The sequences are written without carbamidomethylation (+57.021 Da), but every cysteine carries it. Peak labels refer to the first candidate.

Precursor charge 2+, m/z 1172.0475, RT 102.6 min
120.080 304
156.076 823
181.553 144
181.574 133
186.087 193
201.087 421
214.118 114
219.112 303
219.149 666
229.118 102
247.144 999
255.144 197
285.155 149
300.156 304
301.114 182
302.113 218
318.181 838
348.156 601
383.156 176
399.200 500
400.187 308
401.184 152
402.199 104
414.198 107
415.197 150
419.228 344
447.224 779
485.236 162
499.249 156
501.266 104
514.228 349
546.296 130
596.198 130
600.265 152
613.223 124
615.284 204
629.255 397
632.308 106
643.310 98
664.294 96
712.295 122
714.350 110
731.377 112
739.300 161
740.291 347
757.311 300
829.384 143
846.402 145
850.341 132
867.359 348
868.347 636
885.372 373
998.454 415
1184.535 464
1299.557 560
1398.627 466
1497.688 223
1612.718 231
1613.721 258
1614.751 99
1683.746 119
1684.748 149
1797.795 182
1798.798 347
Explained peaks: 120.080 imm. F, 156.076 y1, 186.087 internal-NA, 201.087 internal-AE, 214.118 internal-VN, 219.112 internal-FA, 219.149 a2, 229.118 internal-EV, 247.144 b2, 255.144 y2, 285.155 internal-VNA, 300.156 internal-AEV, 301.114 internal-NAD, 302.113 internal-DW, 318.181 b3, 348.156 internal-FAE, 399.200 y4, 401.184 internal-VDW, 414.198 internal-AEVN, 415.197 internal-DWI, 419.228 a4, 447.224 b4, 485.236 internal-IQQD, 514.228 y5, 546.296 b5, 629.255 y6, 643.310 b6-NH3, 714.350 b7-NH3, 731.377 b7, 739.300 y7-H2O, 740.291 y7-NH3, 757.311 y7, 829.384 b8-NH3, 846.402 b8, 867.359 y8-H2O, 868.347 y8-NH3, 885.372 y8, 998.454 y9, 1184.535 y10, 1299.557 y11, 1398.627 y12, 1497.688 y13, 1612.718 y14, 1613.721 y14+i, 1683.746 y15, 1684.748 y15+i, 1797.795 y16, 1798.798 y16+i
Best candidate: VFAEVNADVVDWIQQDDGSVH
Confidence: very high, 99%
Modifications: none | Calculated mass: 2342.0815 Da | Precursor error: -0.5 ppm | Explained intensity: 87% | Backbone bonds with an ion: 18 of 20 | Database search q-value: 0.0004 | From protein: Protein-glutamine gamma-glutamyltransferase 2 (TGM2, P21980) | Organism: Homo sapiens | Observed mass: 2342.080 Da | Residues whose order the peaks leave open: V1-F2, G18-S19

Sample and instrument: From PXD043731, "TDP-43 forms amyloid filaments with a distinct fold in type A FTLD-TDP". The sample comes from Homo sapiens. Proteins were cut into peptides with chymotrypsin. Instrument: Orbitrap Eclipse; fragmentation: HCD.